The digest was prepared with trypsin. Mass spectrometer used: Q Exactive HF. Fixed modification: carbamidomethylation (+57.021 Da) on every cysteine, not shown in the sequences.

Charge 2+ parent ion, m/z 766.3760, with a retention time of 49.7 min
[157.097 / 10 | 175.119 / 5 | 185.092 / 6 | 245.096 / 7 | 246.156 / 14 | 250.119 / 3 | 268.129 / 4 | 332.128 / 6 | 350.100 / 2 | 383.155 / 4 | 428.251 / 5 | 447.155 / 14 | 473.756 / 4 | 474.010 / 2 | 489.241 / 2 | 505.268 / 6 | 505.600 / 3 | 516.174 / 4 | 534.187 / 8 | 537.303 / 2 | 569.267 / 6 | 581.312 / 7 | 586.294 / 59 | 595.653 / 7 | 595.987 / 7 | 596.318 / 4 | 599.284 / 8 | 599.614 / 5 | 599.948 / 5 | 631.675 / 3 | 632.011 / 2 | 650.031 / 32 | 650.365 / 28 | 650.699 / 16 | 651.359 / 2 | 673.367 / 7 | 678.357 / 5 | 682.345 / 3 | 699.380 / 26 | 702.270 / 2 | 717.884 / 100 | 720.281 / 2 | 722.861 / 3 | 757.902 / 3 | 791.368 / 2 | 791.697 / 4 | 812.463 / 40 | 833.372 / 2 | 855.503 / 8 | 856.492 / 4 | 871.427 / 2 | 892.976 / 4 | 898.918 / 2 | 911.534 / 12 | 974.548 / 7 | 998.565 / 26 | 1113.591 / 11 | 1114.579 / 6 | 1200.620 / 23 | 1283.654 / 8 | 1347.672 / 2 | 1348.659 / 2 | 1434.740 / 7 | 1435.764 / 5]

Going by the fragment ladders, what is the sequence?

Precursor m/z = 766.3760, charge = 2+, neutral mass = 1530.737 Da.

y series read C-terminus first; origin at water plus a proton (19.018):
y1 175.119: +156.101 = R
y2 246.156: +71.037 = A
y4 489.241: +243.085 = maybe D + Q, or E + N, or G + W; order not shown
y5 586.294: +97.053 = P
y6 699.380: +113.086 = L/I
y7 812.463: +113.083 = L/I
y8 911.534: +99.071 = V
y9 998.565: +87.031 = S
y10 1113.591: +115.026 = D
y11 1200.620: +87.029 = S
From the final y ion to the whole peptide (MH+): 331.12 = an open gap

Start at 1.007 (a proton) and follow the b series from the N-terminus:
b2 185.092: +184.085 = maybe P + S; order not shown
b3 332.128: +147.036 = M(+15.99)
b5 534.187: +202.059 = maybe A + M, or D + S; order not shown
b ion 720.281: +186.094 = maybe W, or S + V; order not shown
b ion 833.372: +113.091 = L/I

Combined: [184.085]M(ox)SDSVLLP[243.085]AR. These steps give only the mass of each gap. Leu and Ile weigh the same, so both are written L.

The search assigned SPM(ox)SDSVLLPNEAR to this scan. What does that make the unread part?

SP accounts for the 184.085 gap (calc. 184.085).
NE accounts for the 243.085 gap (calc. 243.086).
The whole peptide comes to 1530.735 Da, against 1530.737 measured.

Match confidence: 0.99
Peak labels: 157.10 -> a_2, 175.12 -> y_1, 185.09 -> b_2, 245.10 -> int(PM(ox)), 246.16 -> y_2, 268.13 -> b_3-CH4SO, 332.13 -> b_3, 350.10 -> int(M(ox)SD), 447.16 -> int(PM(ox)SD), 489.24 -> y_4, 516.17 -> b_5-H2O, 534.19 -> b_5, 569.27 -> y_5-NH3, 586.29 -> y_5, 699.38 -> y_6, 702.27 -> b_7-H2O, 720.28 -> b_7, 722.86 -> y_13++, 812.46 -> y_7, 833.37 -> b_8, 911.53 -> y_8, 998.57 -> y_9, 1113.59 -> y_10, 1200.62 -> y_11, 1283.65 -> y_12-CH4SO